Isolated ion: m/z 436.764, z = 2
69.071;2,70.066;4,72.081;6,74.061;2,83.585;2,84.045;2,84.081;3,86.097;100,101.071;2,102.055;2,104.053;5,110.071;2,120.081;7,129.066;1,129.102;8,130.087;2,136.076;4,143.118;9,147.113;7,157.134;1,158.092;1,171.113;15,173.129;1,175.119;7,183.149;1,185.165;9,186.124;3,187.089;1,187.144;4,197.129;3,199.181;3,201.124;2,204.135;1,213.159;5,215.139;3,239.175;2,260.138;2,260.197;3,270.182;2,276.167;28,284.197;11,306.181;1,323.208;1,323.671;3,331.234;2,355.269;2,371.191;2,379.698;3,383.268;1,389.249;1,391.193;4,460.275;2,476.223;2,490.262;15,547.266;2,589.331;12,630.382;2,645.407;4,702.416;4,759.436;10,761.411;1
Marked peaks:
72.08: immonium V
74.06: immonium T
86.10: immonium L/I
143.12: a2+
158.09: y1-NH3+
171.11: b2+
175.12: y1+
185.17: int LV-CO
213.16: int LV
270.18: int GLV
276.17: y2+
284.20: b3+
355.27: a4+
383.27: b4+
391.19: y3+
490.26: y4+
589.33: y5+
702.42: y6+
759.44: y7+
Proposed peptides:
1. IGLVVDTR 0.99
Modified residues: none | Theoretical neutral mass: 871.5127 Da | Cleavages seen: 7 of 7 | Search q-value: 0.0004 | Protein: beta-glucosidase (PSYICH_LOCUS8469, A0A9P0GAK0) | Observed mass: 871.513 Da | Order taken from the database: none

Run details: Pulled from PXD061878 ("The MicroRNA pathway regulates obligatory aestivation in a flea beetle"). Taxonomy: Psylliodes chrysocephalus. Sample details: material: whole body, adult females (pool of 4). The protease here was trypsin. Note that the data were acquired on Q Exactive with HCD fragmentation.